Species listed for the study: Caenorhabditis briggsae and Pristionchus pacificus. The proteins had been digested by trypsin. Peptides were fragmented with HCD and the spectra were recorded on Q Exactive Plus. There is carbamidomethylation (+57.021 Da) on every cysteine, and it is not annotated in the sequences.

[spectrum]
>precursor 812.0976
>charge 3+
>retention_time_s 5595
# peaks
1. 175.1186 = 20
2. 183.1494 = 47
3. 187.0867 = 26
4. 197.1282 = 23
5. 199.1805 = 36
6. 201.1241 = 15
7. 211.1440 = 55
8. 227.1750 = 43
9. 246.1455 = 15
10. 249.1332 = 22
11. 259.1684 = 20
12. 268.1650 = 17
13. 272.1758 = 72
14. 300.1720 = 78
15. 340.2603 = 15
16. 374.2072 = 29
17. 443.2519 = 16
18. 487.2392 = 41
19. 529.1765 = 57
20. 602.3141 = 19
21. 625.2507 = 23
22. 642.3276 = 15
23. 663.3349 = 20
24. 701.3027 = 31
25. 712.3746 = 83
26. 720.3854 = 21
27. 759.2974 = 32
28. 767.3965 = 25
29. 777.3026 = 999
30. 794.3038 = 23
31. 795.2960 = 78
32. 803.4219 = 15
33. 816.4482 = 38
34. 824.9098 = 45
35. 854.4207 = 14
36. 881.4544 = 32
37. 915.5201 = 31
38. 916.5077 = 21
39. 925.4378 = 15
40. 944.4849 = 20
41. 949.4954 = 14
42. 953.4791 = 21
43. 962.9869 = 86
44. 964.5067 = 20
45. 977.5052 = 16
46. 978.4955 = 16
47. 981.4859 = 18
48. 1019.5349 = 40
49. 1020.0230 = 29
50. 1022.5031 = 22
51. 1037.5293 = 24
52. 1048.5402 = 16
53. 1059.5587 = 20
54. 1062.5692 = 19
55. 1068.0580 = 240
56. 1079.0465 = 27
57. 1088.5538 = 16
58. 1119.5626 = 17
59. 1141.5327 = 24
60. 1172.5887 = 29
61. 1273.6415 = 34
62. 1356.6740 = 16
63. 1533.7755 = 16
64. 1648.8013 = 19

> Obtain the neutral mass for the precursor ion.
(m/z − 1.00728) × 3 = 2433.271 Da.

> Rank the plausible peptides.
IWPLYIDFLTSHDITETTIR (confidence 0.99)

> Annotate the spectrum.
175.12 → y1
272.18 → a2
300.17 → b2
374.21 → internal PLY
602.31 → y5-NH3
712.37 → y18 3+
720.39 → y6
767.40 → y13 2+
816.45 → y7-NH3
824.91 → y14 2+
881.45 → y15 2+
962.99 → y16 2+
1019.53 → y17 2+
1048.54 → b8
1059.56 → y18-NH3 2+
1068.06 → y18 2+
1172.59 → y10
1273.64 → y11
1533.78 → y13
1648.80 → y14